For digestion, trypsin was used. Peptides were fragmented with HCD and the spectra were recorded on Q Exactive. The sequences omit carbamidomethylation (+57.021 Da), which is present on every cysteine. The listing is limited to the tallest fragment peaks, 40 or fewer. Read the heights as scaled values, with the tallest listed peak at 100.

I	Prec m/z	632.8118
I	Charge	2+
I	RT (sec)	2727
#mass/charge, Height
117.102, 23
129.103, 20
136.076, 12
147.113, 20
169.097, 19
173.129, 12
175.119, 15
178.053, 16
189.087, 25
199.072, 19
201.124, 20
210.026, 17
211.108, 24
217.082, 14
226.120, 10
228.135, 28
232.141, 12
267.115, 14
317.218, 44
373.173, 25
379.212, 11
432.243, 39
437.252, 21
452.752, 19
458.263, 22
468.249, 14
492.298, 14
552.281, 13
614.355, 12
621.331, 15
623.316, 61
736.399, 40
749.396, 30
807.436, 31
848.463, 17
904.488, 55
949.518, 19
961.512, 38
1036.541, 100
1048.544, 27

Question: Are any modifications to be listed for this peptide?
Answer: None to report.

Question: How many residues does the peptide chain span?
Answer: The peptide is 12 residues long.

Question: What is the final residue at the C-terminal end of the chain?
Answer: R, that is, arginine.

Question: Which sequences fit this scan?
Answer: DTSGPALADYVR
Estimated confidence: almost certain

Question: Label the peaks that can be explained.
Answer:
y5 623.316
y8 904.488
y6 736.399
y9 961.512
y7 807.436
y10 1048.544
a2 189.087
y3 437.252
b2-18 199.072
y8^2 452.752
y1 175.119
b2 217.082
int. PALAD 468.249
y4 552.281
immonium Y 136.076
int. GPA 226.120
Probably co-isolated: VQSTVQEIFGR [z=2] - b2 228.135, y2 232.141, y3 379.212, y4 492.298, y6 749.396, y7 848.463, y8 949.518, y9 1036.541